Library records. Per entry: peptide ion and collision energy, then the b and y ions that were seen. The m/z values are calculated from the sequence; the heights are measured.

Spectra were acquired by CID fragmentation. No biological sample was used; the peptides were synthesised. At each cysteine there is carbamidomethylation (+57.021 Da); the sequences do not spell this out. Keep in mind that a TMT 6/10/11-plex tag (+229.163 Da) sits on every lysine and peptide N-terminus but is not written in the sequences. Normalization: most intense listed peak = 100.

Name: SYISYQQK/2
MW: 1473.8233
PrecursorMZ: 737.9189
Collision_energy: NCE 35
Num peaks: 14
317.202 24 b1
376.276 32 y1
480.266 57 b2
504.334 29 y2
593.350 61 b3
632.393 34 y3
680.382 33 b4
795.456 32 y4
843.445 15 b5
882.488 100 y5
971.504 27 b6
995.572 40 y6
1099.562 21 b7
1158.636 30 y7

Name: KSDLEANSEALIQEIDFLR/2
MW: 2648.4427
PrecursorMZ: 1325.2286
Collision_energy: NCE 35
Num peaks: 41
435.271 28 y3
550.298 5 y4
587.428 18 b1
663.382 12 y5
674.460 4 b2
717.385 6 y12++
752.406 8 b10++
774.407 2 y13++
789.487 94 b3
792.425 5 y6
808.948 11 b11++
865.490 6 b12++
874.447 4 y15++
902.571 15 b4
920.484 17 y7
929.520 5 b13++
994.041 5 b14++
1031.614 33 b5
1033.568 15 y8
1050.583 3 b15++
1102.651 11 b6
1108.097 14 b16++
1146.652 12 y9
1181.631 6 b17++
1216.694 14 b7
1217.689 37 y10
1238.173 17 b18++
1303.726 12 b8
1346.731 7 y11
1432.768 27 b9
1433.763 23 y12
1503.806 17 b10
1547.806 15 y13
1616.890 24 b11
1618.844 41 y14
1729.974 31 b12
1747.886 16 y15
1858.032 11 b13
1860.970 100 y16
1975.997 9 y17
1987.075 16 b14

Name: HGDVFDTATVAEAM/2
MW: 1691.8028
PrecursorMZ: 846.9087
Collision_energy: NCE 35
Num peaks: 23
421.175 4 y4
501.248 4 b7++
520.244 1 y5
536.767 5 b8++
539.278 2 b3
587.291 14 b9++
621.291 2 y6
636.825 12 b10++
638.346 4 b4
672.343 51 b11++
692.328 1 y7
736.865 100 b12++
772.383 47 b13++
785.414 5 b5
793.376 2 y8
900.441 10 b6
1001.489 4 b7
1055.471 1 y10
1072.526 12 b8
1173.574 9 b9
1272.642 18 b10
1343.679 6 b11
1472.722 1 b12

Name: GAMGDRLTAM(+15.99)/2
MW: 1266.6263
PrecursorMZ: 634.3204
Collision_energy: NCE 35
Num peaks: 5
409.213 25 b6++
516.279 25 b8++
551.797 75 b9++
607.323 50 y5
661.318 100 b5

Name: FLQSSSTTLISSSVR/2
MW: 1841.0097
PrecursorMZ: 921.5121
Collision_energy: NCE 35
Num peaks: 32
274.187 2 y2
361.219 5 y3
377.239 82 b1
431.753 8 y8++
448.251 9 y4
482.277 3 y9++
490.323 64 b2
535.283 32 y5
569.309 1 y11++
618.381 75 b3
648.367 23 y6
676.854 2 y13++
705.413 29 b4
733.396 5 y14++
761.452 18 y7
792.445 27 b5
862.499 32 y8
879.477 20 b6
963.547 26 y9
980.525 15 b7
1050.579 34 y10
1081.573 31 b8
1137.611 50 y11
1194.657 31 b9
1224.643 100 y12
1307.741 40 b10
1352.702 64 y13
1394.773 9 b11
1465.786 61 y14
1481.805 2 b12
1568.837 2 b13
1667.905 10 b14